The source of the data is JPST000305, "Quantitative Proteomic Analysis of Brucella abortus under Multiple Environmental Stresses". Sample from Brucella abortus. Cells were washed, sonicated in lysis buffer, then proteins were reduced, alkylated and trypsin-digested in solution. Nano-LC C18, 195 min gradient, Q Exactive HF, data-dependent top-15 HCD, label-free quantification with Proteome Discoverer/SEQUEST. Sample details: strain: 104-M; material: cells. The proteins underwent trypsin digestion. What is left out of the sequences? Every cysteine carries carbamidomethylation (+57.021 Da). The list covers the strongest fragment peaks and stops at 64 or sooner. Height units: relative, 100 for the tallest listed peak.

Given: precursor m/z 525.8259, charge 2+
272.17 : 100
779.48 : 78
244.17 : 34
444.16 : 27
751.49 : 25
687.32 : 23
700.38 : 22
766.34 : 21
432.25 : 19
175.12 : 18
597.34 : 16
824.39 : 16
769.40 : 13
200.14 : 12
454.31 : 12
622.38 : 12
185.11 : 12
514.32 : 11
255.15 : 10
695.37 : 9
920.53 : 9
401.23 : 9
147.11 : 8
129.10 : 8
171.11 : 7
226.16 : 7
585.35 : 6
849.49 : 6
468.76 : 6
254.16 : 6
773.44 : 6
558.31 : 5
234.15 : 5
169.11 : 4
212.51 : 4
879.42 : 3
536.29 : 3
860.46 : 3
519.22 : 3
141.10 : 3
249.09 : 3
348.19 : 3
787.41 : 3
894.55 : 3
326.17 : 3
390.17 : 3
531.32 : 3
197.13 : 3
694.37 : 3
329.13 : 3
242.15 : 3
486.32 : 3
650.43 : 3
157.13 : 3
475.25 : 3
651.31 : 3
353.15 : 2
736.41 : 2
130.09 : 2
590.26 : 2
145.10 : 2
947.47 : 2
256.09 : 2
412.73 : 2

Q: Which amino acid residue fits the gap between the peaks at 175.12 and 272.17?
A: The gap amounts to 97.05; the matching residue is proline (P) at residue mass 97.05.

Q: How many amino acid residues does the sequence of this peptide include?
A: Residues: 9.

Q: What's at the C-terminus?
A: Arginine, symbol R.

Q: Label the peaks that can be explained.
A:
175.12 y1
272.17 y2
597.34 y5
454.31 b4
650.43 b6
779.48 b7
254.16 y2-H2O
255.15 y2-NH3
736.41 y6-NH3
849.49 y7-NH3
920.53 y8-NH3
157.13 a2
751.49 a7
326.17 internal PVE

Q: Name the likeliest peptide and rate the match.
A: IALRPVEPR
Assignment confidence: 98%

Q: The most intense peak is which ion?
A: m/z: 272.17 | Ion: y2 | Description: the last 2 residues (PR), charge 1+

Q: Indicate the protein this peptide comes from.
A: S-adenosylmethionine:tRNA ribosyltransferase-isomerase (queA, Q57D45), residues 15 to 23.

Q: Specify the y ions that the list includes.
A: y1, y2 and y5.

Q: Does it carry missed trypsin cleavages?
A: None.